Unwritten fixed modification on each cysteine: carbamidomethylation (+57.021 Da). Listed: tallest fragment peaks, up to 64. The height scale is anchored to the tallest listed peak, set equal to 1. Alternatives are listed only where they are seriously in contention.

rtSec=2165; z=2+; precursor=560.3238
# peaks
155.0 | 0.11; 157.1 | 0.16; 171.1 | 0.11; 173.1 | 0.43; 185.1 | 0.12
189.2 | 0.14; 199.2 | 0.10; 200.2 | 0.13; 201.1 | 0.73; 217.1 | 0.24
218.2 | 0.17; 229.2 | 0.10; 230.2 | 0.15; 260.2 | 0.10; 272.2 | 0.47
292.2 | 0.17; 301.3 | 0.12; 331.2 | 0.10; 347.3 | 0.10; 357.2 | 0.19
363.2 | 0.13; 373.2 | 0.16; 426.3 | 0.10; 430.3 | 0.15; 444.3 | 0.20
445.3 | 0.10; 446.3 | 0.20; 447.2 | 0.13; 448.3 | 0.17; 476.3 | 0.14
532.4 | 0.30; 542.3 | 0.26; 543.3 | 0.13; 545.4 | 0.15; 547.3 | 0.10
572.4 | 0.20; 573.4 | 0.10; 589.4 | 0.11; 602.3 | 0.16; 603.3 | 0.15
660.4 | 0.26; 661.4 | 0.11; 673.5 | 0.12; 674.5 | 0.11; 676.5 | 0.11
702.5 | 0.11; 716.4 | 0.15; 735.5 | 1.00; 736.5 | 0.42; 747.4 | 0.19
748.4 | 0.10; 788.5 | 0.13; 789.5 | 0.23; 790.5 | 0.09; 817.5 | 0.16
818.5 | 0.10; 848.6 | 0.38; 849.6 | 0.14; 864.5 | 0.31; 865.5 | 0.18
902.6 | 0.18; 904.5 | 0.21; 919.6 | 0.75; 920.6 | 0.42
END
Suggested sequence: AEAIYQALLK (confidence 99%)
Calculated mass: 1118.6336 Da
Share of listed intensity explained: 49%
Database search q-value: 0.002
Measured neutral mass: 1118.633 Da
Order not shown by the fragments: A1-E2, L9-K10
Assigned peaks: [(735.5, "y6"), (919.6, "y8"), (201.1, "b2"), (272.2, "b3"), (173.1, "a2"), (920.6, "y8 M+1"), (736.5, "y6 M+1"), (848.6, "y7"), (444.3, "y4"), (572.4, "y5"), (357.2, "a4"), (747.4, "b7"), (902.6, "y8-NH3"), (373.2, "y3"), (849.6, "y7 M+1"), (676.5, "b6"), (260.2, "y2"), (748.4, "b7 M+1"), (426.3, "y4-H2O"), (573.4, "y5 M+1")]

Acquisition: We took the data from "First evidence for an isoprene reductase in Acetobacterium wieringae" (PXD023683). An anaerobic enrichment culture dominated by Acetobacterium wieringae (with a minor Comamonas sp.) was grown on H2/bicarbonate with or without isoprene to find proteins involved in isoprene reduction to methylbutene. Label-free comparative metaproteomics of replicate cultures from both conditions was combined with metagenome-assembled genomes. Digestion of the proteins employed trypsin. Instrument used: Orbitrap Fusion Lumos. Fragmentation used: HCD. MS2 resolution: low (0.5 m/z tolerance).